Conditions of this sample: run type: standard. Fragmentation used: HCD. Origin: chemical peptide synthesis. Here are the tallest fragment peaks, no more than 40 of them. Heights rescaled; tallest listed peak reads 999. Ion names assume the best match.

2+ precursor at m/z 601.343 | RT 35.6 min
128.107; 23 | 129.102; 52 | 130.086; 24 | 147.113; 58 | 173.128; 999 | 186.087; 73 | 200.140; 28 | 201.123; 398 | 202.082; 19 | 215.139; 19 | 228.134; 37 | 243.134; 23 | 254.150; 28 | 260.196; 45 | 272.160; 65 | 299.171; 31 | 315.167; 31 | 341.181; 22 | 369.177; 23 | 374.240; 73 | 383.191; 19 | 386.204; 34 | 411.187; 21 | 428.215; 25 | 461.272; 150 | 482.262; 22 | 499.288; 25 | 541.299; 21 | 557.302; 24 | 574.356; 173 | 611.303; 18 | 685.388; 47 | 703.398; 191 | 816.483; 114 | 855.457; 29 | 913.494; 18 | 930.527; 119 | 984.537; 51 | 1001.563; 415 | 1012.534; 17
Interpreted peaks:
147.113  y1
260.196  y2
374.240  y3
461.272  y4
574.356  y5
703.398  y6
816.483  y7
930.527  y8
1001.563  y9
201.123  b2
272.160  b3
386.204  b4
499.288  b5
129.102  y1-H2O
130.086  y1-NH3
685.388  y6-H2O
913.494  y8-NH3
984.537  y9-NH3
254.150  b3-H2O
369.177  b4-NH3
482.262  b5-NH3
611.303  b6-NH3
173.128  a2
186.087  AN internal
200.140  NL-CO internal
202.082  SN internal
215.139  LE-CO internal
228.134  NL internal
243.134  LE internal
299.171  ANL internal
315.167  LSN internal
428.215  ANLE internal
Proposed peptide: TVANLELSNIK (confidence 0.99)
Formula: C52H92N14O18
Theoretical neutral mass: 1200.6714 Da
Matched intensity: 95%
Cleavages seen: 9 of 10